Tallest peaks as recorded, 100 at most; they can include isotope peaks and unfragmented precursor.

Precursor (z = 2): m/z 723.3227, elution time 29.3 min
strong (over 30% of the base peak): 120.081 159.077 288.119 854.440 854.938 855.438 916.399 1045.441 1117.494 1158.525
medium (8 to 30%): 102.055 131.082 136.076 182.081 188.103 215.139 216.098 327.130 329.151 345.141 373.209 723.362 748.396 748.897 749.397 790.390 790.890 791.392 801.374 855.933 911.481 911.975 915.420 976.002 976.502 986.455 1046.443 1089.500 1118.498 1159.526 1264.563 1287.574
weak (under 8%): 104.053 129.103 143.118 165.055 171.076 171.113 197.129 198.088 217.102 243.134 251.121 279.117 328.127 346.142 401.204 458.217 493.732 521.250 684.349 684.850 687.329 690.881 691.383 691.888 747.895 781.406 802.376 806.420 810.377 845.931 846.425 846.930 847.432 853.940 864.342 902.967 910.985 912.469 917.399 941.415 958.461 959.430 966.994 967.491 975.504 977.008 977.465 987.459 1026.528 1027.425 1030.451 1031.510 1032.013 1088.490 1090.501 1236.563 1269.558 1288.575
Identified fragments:
mz,ion
182.081,y1
329.151,y2
687.329,y5
801.374,y6
916.399,y7
1045.441,y8
1158.525,y9
1287.574,y10
159.077,b2
288.119,b3
401.204,b4
915.420,b8
458.217,b8++
986.455,b9
493.732,b9++
1117.494,b10
1264.563,b11
1027.425,y8-H2O
1269.558,y10-H2O
131.082,a2
373.209,a4
958.461,a9
1089.500,a10
1236.563,a11
215.139,int(EI-CO)
243.134,int(EI)
251.121,int(MF-CO)
279.117,int(MF)
102.055,imm. E
104.053,imm. M
120.081,imm. F
136.076,imm. Y
802.376,y6 13C
917.399,y7 13C
987.459,b9 13C
1046.443,y8 13C
1090.501,a10 13C
1118.498,b10 13C
1159.526,y9 13C
1288.575,y10 13C
Proposed peptide: SAEIEDNRAMFY
Chance of being right: 99%
Elemental formula: C62H92N16O22S
Mass error: +1.1 ppm
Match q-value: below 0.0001
Source protein: Periplasmic chaperone PpiD (Celly_0796, F0RCF1)
Position in protein: 689-700
Residues the ladder does not order: S1-A2

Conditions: Species in the dataset: Cellulophaga lytica and Pseudosulfitobacter pseudonitzschiae. Proteins were digested with trypsin. Setup: Orbitrap Exploris 480, HCD.